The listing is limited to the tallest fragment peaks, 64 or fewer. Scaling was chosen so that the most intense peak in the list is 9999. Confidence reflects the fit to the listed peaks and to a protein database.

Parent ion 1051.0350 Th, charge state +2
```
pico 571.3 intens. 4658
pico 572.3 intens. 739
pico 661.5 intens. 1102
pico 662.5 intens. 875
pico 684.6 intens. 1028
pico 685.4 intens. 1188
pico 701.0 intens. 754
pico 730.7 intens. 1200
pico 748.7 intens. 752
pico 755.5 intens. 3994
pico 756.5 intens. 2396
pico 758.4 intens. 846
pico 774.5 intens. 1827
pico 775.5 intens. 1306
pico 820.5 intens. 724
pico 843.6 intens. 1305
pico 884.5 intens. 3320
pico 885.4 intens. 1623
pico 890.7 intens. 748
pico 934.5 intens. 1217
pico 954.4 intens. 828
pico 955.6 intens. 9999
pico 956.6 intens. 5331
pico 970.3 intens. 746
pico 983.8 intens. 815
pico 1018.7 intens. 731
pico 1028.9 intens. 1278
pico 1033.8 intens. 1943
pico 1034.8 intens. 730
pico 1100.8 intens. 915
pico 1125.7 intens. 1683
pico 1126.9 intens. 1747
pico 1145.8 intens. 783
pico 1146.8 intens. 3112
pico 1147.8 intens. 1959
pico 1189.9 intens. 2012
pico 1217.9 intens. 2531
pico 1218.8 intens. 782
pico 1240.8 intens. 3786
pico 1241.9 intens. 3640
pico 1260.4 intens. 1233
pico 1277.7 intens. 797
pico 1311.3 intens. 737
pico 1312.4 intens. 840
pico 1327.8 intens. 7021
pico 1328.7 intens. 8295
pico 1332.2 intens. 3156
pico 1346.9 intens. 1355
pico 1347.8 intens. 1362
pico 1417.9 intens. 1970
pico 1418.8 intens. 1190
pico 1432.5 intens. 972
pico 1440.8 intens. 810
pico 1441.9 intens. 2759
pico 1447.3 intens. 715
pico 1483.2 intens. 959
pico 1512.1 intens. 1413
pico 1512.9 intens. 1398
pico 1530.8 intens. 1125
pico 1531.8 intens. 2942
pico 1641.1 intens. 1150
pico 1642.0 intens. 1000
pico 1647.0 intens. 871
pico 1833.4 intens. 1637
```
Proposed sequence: YIIAEALSDAVAEALDWDK[Label:13C(6)15N(2)]
How sure: 99%
Next best: n/a
Modified residues: a heavy SILAC label on K19
Backbone bonds with an ion: 11 of 18
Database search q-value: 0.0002
Protein: Isoleucine--tRNA ligase (ileS, A6QG93)
Organism: Staphylococcus aureus
Precursor neutral mass: 2100.055 Da
Order not fixed by the main ion series: Y1-A4, A10-V11, D16-K19
Annotation:
571.3,y_4+
684.6,y_5+
755.5,y_6+
884.5,y_7+
955.6,y_8+
1125.7,y_10+
1240.8,y_11+
1327.8,y_12+
1440.8,y_13+
1512.1,y_14+
1641.1,y_15+
661.5,b_6+
774.5,b_7+
1146.8,b_11+
1217.9,b_12+
1346.9,b_13+
1417.9,b_14+
1530.8,b_15+
843.6,b_8-H2O+
1328.7,b_13-H2O+
885.4,y_7+ isotope
956.6,y_8+ isotope
1147.8,b_11+ isotope
1218.8,b_12+ isotope
1241.9,y_11+ isotope
1347.8,b_13+ isotope
1418.8,b_14+ isotope
1642.0,y_15+ isotope

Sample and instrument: Sample species: Staphylococcus aureus subsp. aureus str. Newman. Glass-bead lysis, TCEP reduction, iodoacetamide alkylation, tryptic in-solution digest, C18 ZipTip desalting; nanoLC (20 cm C18, 180 min acetonitrile gradient) on Orbitrap Elite/Velos Pro, full scan at 60,000 resolution, top-20 CID MS/MS in ion trap. For digestion, trypsin was used. MS/MS fragmentation: CID. Fragment masses are of low resolution, good to about 0.5 m/z.